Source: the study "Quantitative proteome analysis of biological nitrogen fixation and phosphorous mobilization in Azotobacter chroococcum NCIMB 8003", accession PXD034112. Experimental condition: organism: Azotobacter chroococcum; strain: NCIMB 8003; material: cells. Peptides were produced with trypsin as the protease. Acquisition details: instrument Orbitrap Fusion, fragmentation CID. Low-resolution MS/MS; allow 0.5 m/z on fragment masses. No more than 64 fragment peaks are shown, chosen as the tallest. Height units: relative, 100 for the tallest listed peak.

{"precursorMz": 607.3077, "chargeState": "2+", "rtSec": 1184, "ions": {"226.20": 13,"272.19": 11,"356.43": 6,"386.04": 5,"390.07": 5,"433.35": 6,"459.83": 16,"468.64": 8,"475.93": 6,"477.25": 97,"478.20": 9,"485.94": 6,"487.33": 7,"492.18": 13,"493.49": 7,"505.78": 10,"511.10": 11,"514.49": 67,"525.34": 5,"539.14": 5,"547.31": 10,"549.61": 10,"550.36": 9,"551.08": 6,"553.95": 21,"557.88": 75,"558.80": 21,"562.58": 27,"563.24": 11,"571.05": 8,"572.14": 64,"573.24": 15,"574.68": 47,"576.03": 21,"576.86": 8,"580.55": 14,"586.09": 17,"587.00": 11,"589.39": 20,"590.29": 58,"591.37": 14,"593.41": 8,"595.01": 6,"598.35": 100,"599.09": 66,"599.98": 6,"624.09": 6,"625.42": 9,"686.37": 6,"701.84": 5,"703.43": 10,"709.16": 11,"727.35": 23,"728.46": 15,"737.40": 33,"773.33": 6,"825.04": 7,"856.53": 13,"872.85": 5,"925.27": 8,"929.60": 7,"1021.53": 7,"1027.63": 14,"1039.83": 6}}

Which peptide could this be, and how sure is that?
VSGNEHLSTGGR - near certain

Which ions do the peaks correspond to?
b3-H2O+ = 226.20 | y3-NH3+ = 272.19 | y4+ = 390.07 | y5+ = 477.25 | y5+ isotope = 478.20 | y9++ = 485.94 | b5+ = 487.33 | y10++ = 514.49 | y11++ = 557.88 | y6+ = 590.29 | y6+ isotope = 591.37 | precursor-H2O++ = 598.35 | y7+ = 727.35 | b7+ = 737.40 | y8+ = 856.53 | b9+ = 925.27 | b11-H2O+ = 1021.53 | y10+ = 1027.63